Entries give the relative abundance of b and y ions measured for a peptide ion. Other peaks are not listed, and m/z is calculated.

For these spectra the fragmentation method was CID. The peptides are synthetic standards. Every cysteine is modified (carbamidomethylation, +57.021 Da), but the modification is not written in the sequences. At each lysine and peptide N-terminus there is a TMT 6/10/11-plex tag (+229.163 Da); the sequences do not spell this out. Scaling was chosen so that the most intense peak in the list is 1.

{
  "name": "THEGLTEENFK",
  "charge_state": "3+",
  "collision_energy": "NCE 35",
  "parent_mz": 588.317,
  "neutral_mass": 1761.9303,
  "mz": [563.783,620.804,376.276,637.387,499.261,523.344,694.338,766.430,434.740,767.425,384.216,327.674,468.277,895.472,555.306,868.473,997.515,597.319,648.338,654.341,996.520,299.163,262.176,319.197,383.718,1126.558,448.240,583.816,234.642,331.218],
  "abundance": [1.00,0.76,0.75,0.63,0.61,0.53,0.45,0.36,0.35,0.34,0.32,0.22,0.17,0.16,0.12,0.08,0.07,0.06,0.06,0.06,0.06,0.04,0.03,0.03,0.03,0.03,0.02,0.02,0.01,0.01],
  "ann": ["b8^2","b9^2","y1","y3","b7^2","y2","b10^2","y4","b6^2","b5","b5^2","b4^2","b2","y5","y7^2","b6","b7","b3","y9^2","b4","y6","b3^2","y2^2","y3^2","y4^2","b8","y5^2","y8^2","b2^2","b1"]
}

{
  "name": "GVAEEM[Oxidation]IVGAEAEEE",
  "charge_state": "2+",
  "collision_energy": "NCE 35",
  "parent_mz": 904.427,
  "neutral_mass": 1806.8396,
  "mz": [1074.570,734.284,1202.629,975.502,1331.671,833.352,606.225,1531.751,862.418,1402.708,477.183,1131.592,715.382,586.340,946.436,1222.514,1093.472,406.146,457.297,677.262,1351.557,277.103,1422.594,386.260],
  "abundance": [1.00,0.49,0.40,0.34,0.27,0.24,0.16,0.11,0.10,0.10,0.08,0.08,0.06,0.05,0.05,0.05,0.04,0.03,0.03,0.03,0.03,0.02,0.02,0.01],
  "ann": ["b8","y7","b10","b7","b11","y8","y5","b13","b6","b12","y4","b9","b5","b4","y9","y11","y10","y3","b3","y6","y12","y2","y13","b2"]
}

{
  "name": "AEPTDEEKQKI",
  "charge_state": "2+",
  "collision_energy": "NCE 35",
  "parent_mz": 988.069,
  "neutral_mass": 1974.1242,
  "mz": [743.377,1232.761,1545.889,773.448,922.522,430.250,616.884,974.676,617.418,872.420,1103.719,1001.462,837.969,1486.779,301.207,489.360,1347.788,1358.720,1674.931,674.398,552.363,628.350,679.864,724.922,527.303,1448.836],
  "abundance": [1.00,0.84,0.57,0.49,0.46,0.43,0.28,0.24,0.18,0.16,0.16,0.12,0.11,0.09,0.08,0.08,0.07,0.07,0.07,0.04,0.03,0.03,0.03,0.03,0.02,0.02],
  "ann": ["b5","y6","y9","y9^2","b10^2","b2","y6^2","y4","y3","b6","y5","b7","y10^2","b9","b1","y2","y7","b8","y10","y7^2","y5^2","b4","b8^2","y8^2","b3","y8"]
}

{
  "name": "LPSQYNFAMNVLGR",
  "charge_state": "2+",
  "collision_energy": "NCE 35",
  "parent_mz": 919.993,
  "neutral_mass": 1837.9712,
  "mz": [1496.731,343.254,748.869,1021.525,760.413,1184.588,689.376,558.336,655.398,700.343,818.461,1079.572,1150.609,907.482,932.504,1281.650,1664.867,527.339,1312.647,1395.693,1494.761,345.224,444.293,656.827,1399.679,1607.845,511.266],
  "abundance": [1.00,0.28,0.12,0.09,0.08,0.08,0.07,0.05,0.05,0.05,0.05,0.05,0.05,0.04,0.04,0.04,0.04,0.03,0.03,0.03,0.03,0.02,0.02,0.02,0.02,0.02,0.01],
  "ann": ["y13","b1","y13^2","y9","y7","y10","y6","y5","b4","y12^2","b5","b7","b8","y8","b6","b9","b13","b3","y11","b10","b11","y3","y4","y11^2","y12","b12","y9^2"]
}

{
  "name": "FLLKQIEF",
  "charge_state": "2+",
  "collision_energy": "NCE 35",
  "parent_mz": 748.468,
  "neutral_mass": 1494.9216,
  "mz": [665.929,544.865,601.407,480.836,490.323,1006.613,1119.698,893.529,603.407,377.239,536.271,960.665,1088.723,1201.807,560.352],
  "abundance": [1.00,0.79,0.58,0.21,0.16,0.16,0.16,0.15,0.14,0.12,0.07,0.06,0.03,0.02,0.01],
  "ann": ["b7^2","b5^2","b6^2","b4^2","b2","y6","y7","y5","b3","b1","y4","b4","b5","b6","y7^2"]
}